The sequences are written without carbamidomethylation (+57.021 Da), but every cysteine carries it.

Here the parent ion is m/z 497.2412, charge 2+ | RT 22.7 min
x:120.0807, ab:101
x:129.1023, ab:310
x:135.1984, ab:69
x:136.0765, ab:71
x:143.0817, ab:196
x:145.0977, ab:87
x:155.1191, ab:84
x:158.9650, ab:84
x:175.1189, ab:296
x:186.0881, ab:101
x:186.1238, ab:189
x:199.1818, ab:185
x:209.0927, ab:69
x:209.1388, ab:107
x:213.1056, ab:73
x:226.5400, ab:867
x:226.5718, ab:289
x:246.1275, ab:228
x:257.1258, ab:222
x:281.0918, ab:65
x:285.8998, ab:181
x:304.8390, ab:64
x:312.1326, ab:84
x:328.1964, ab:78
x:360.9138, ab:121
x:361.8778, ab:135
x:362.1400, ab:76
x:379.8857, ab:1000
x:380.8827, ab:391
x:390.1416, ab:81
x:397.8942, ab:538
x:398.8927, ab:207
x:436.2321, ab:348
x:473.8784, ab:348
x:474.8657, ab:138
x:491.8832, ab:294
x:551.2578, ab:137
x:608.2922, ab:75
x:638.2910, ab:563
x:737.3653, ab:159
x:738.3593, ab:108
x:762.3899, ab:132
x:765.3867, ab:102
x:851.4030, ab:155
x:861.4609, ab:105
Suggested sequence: AANVSDFGGR
Probability correct: 99%
PTMs: none
Formula: C41H64N14O15
Calculated monoisotopic mass: 992.4676 Da
Explained intensity: 23%
Backbone bonds with an ion: 6 of 9
Measured neutral mass: 992.468 Da
Residues whose order the peaks leave open: F7-G9
Peak labels: 120.08 -> imm. F, 143.08 -> b2, 175.12 -> y1, 257.13 -> b3, 436.23 -> y4, 551.26 -> y5, 638.29 -> y6, 737.37 -> y7, 851.40 -> y8

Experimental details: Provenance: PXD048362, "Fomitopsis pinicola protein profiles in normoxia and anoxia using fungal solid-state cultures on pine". The biological source of the sample is Fomitopsis pinicola. Proteins were proteolysed with trypsin. The peptides were measured on Orbitrap Exploris 480.